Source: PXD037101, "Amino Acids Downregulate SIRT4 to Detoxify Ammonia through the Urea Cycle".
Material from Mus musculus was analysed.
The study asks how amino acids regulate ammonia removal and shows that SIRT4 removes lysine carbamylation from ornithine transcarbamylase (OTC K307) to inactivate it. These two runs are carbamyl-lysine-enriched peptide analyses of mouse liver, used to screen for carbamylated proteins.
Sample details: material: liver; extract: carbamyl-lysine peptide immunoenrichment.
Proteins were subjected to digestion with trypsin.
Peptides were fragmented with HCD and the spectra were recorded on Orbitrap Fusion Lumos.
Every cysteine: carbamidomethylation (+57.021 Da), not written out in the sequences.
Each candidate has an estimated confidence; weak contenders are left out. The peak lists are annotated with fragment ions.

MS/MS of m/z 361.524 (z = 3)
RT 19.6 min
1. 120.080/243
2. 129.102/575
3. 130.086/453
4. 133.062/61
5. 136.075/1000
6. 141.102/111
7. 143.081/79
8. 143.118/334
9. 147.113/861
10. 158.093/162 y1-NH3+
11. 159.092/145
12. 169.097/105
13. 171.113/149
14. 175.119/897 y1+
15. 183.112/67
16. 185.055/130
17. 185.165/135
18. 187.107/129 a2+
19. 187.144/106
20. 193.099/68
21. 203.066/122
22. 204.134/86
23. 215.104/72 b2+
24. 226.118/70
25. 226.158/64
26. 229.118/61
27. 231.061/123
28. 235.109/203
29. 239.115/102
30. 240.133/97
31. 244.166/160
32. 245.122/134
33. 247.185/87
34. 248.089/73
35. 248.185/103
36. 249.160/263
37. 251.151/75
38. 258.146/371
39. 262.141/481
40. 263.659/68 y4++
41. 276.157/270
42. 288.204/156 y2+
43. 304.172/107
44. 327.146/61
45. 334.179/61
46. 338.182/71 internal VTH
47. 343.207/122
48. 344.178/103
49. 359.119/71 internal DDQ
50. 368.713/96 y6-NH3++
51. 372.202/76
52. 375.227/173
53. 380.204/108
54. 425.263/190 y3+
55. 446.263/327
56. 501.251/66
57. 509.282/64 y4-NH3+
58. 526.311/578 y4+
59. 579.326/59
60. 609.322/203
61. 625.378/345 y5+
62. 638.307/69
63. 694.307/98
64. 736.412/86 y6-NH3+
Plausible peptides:
1) VDDQVTHIR - 99%
PTMs: none
Elemental formula: C45H75N15O16
Monoisotopic mass: 1081.5516 Da
Explained intensity: 25%
Bonds covered: 6 of 8
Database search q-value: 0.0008
Source protein: Tyrosine-protein phosphatase non-receptor type 6 (Ptpn6, P29351)
Location: 45-53
Protein's organism: Mus musculus
Observed mass: 1081.550 Da
Residues whose order the peaks leave open: V1-D2, D3-Q4